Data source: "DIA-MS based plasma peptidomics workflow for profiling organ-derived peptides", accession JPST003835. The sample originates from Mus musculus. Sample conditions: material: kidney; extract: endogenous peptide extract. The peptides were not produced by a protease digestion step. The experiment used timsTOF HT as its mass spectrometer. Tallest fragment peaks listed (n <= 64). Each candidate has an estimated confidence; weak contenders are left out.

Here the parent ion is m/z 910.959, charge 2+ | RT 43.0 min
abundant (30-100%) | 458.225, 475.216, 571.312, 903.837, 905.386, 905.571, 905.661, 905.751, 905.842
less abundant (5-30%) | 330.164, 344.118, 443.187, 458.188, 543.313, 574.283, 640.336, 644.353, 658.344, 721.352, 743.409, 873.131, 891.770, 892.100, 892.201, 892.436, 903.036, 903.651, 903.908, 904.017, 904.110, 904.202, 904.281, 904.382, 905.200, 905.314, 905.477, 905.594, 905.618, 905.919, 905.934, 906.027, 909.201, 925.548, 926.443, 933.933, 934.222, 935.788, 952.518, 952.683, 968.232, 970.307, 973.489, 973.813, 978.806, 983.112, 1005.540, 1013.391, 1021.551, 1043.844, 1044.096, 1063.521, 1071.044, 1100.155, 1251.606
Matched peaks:
* 475.216 = y4
* 574.283 = y5
* 721.352 = y6
* 330.164 = b3
* 458.225 = b4
* 571.312 = b5
* 658.344 = b6
* 458.188 = y4-NH3
* 640.336 = b6-H2O
* 543.313 = a5
Suggested sequence: SELQLSTGNGLFVNNDL, 90%
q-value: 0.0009; Neutral mass: 1819.903 Da